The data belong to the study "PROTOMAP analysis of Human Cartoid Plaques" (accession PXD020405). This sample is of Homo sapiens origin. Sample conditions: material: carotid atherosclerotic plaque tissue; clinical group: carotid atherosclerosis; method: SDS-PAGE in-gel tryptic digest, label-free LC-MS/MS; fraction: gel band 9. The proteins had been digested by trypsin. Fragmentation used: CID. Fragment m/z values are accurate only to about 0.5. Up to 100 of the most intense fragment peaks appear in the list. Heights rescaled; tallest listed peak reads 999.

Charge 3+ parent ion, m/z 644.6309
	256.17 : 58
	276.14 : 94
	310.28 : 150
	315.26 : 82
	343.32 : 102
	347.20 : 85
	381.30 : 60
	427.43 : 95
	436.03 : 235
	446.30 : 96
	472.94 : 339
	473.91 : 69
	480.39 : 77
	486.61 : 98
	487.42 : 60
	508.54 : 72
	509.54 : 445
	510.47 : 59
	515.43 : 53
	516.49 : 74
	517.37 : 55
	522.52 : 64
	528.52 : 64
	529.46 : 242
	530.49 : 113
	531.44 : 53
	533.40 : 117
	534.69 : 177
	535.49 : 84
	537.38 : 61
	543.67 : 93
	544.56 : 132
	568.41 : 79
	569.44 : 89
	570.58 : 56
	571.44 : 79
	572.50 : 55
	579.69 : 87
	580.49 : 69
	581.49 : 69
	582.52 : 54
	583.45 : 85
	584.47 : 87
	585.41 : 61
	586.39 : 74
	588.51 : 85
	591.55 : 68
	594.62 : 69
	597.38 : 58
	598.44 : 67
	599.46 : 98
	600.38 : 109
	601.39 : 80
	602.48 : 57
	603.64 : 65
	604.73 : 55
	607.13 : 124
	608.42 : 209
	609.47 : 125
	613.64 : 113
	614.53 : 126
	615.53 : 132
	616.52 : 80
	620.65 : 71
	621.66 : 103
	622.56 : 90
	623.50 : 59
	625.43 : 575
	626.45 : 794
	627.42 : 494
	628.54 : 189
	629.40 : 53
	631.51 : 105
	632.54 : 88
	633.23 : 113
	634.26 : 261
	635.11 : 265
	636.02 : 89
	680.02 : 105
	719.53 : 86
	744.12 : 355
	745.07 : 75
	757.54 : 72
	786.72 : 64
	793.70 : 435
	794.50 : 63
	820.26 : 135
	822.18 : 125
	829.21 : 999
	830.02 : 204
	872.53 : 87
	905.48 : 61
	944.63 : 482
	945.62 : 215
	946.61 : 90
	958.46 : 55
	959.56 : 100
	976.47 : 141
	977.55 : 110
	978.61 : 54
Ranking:
#1 DC[Carbamidomethyl]AVK[Methyl]PC[Carbamidomethyl]QSDEVPDGIK: 65%
#2 DC[Carbamidomethyl]AVKPC[Carbamidomethyl]QSD[Methyl]EVPDGIK: 15%
#3 DC[Carbamidomethyl]AVKPC[Carbamidomethyl]QSDE[Methyl]VPDGIK: 5%
These differ only in where the modification sits.
Source protein: ERO1-like protein alpha (ERO1A, Q96HE7)
Taxon: Homo sapiens
Neutral mass: 1930.871 Da
Ion assignments under the best match: {"276.14": "b2+", "343.32": "b6++", "347.20": "b3+", "446.30": "b4+", "480.39": "y9++", "529.46": "y5+ or y14+++", "544.56": "y10++", "588.51": "b10++ or b5+", "744.12": "y13++", "757.54": "y7+", "793.70": "y14++", "829.21": "y15++", "872.53": "y8+", "959.56": "y9+"}